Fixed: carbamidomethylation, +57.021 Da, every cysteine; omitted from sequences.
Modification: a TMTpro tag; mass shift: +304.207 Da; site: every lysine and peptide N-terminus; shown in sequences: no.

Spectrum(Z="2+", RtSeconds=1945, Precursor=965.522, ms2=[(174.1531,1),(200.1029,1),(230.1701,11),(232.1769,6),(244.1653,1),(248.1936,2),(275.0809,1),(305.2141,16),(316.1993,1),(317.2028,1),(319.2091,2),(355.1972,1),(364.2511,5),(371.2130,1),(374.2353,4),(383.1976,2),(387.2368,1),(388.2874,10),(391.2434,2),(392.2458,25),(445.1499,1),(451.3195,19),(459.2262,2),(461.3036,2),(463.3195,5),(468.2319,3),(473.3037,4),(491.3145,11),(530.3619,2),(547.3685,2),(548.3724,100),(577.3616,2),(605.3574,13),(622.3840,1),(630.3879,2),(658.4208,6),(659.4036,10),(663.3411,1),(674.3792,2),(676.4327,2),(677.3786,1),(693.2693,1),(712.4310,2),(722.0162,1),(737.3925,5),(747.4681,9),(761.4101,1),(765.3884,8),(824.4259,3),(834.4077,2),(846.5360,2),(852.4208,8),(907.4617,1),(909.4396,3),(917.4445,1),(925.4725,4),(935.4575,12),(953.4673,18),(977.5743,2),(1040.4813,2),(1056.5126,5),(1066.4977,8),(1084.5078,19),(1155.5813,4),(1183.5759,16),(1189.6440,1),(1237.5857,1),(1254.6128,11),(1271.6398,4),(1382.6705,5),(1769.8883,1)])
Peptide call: SVNCSTMVAQPK
Conf.: confident
Chemical formula: C69[13C]14H142N18[15N]4O25S2
Backbone bonds with an ion: 11 of 11
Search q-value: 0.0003
From protein: Septin (Septin7, A2VCW8)
Protein positions: 14-25
Taxon: Rattus norvegicus
Neutral mass: 1929.029 Da
Order not fixed by the main ion series: none
Fragment assignments:
200.1029: internal-AQ
275.0809: internal-NC
305.2141: whole tag
364.2511: a1
392.2458: b1
451.3195: y1
463.3195: a2
473.3037: b2-H2O
491.3145: b2
530.3619: y2-H2O
548.3724: y2
577.3616: a3
605.3574: b3
658.4208: y3-H2O
659.4036: y3-NH3
663.3411: y9++
676.4327: y3
737.3925: a4
747.4681: y4
765.3884: b4
824.4259: a5
834.4077: b5-H2O
846.5360: y5
852.4208: b5
925.4725: a6
935.4575: b6-H2O
953.4673: b6
977.5743: y6
1056.5126: a7
1066.4977: b7-H2O
1084.5078: b7
1155.5813: a8
1183.5759: b8
1237.5857: b9-NH3
1254.6128: b9
1382.6705: b10

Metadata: The sample originates from Rattus norvegicus. Sample conditions: material: whole brain. Digestion of the proteins employed trypsin. Setup: Orbitrap Fusion, HCD.